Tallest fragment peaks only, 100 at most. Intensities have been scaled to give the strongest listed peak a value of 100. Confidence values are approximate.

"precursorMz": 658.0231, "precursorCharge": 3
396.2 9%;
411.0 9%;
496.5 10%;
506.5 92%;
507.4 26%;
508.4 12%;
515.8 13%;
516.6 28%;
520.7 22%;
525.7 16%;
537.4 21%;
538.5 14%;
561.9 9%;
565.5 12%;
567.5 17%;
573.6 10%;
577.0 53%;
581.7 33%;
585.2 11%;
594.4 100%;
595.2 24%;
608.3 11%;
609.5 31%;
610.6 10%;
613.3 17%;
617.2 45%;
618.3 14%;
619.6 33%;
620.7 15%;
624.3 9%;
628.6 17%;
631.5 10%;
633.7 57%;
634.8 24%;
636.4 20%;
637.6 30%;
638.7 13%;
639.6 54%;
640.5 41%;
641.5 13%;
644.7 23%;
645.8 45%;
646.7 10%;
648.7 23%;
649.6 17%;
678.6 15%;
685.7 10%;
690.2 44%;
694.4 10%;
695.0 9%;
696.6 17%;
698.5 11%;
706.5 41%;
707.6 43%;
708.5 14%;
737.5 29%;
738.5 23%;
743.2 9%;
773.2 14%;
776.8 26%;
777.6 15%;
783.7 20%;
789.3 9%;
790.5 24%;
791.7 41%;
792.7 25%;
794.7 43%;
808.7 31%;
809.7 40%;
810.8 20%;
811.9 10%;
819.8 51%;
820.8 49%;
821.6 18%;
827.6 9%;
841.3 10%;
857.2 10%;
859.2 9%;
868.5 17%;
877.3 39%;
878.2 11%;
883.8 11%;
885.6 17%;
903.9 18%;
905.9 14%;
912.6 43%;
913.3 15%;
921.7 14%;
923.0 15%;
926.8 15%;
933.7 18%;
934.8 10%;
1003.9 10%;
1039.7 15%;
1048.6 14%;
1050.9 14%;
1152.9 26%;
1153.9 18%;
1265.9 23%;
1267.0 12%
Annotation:
mz,ion
520.7,b10²⁺
537.4,y4
577.0,b11²⁺
594.4,y5
595.2,y5 isotope
633.7,b12²⁺
690.2,b13²⁺
698.5,b7
707.6,y6
708.5,y6 isotope
794.7,y14²⁺
926.8,b9
933.7,y8
934.8,y8 isotope
1039.7,b10
1152.9,b11
1153.9,b11 isotope
1265.9,b12
1267.0,b12 isotope
Suggested sequence: IDGVEALNNILLIGM(ox)TNR
Reliability: 0.99
Calculated mass: 1971.0459 Da
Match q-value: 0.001
Precursor neutral mass: 1971.047 Da

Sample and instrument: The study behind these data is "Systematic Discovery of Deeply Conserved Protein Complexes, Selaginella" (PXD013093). Species of origin: Selaginella moellendorffii. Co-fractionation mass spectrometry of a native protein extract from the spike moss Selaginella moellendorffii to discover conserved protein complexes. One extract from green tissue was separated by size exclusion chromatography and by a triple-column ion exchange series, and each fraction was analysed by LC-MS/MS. The sample: run type: fraction series; material: green tissue; extract: native protein extract, size exclusion chromatography; fraction: SEC fraction 12. The protease here was trypsin. Spectra from Orbitrap Fusion Lumos. The fragment scans are low resolution (about ±0.5 m/z).